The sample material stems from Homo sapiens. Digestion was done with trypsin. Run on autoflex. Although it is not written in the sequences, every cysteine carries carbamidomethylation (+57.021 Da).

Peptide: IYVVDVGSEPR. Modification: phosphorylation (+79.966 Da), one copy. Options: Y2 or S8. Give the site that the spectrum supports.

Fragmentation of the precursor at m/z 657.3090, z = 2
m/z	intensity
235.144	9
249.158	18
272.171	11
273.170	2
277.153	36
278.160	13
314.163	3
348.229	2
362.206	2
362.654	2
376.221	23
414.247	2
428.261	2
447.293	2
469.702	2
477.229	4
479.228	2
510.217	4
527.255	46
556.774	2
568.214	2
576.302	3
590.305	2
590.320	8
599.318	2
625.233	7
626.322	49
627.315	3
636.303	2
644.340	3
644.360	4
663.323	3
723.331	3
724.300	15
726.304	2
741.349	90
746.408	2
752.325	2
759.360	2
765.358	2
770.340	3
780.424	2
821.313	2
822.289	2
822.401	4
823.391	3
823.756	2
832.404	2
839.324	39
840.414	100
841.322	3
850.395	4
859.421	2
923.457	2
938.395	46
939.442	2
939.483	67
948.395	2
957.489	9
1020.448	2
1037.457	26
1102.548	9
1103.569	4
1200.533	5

Localized to S8: IYVVDVGS[Phospho]EPR. Judged by b2 at 277.153, y7 at 839.324 and y8 at 938.395, the fit is to S8 and not to Y2.

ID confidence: almost certain, 99%
Fragment assignments:
- y2, 272.171
- y4, 568.214
- y5, 625.233
- y6, 724.300
- y6^2, 362.654
- y7, 839.324
- y8, 938.395
- y8^2, 469.702
- y9, 1037.457
- y10, 1200.533
- b2, 277.153
- b3, 376.221
- b5, 590.320
- b7, 746.408
- y5-H3PO4, 527.255
- y6-H3PO4, 626.322
- y7-H3PO4, 741.349
- y7-H2O, 821.313
- y7-NH3, 822.289
- y8-H3PO4, 840.414
- y9-H3PO4, 939.483
- y9-NH3, 1020.448
- y10-H3PO4, 1102.548
- a2, 249.158
- a3, 348.229
- internal YVV, 362.206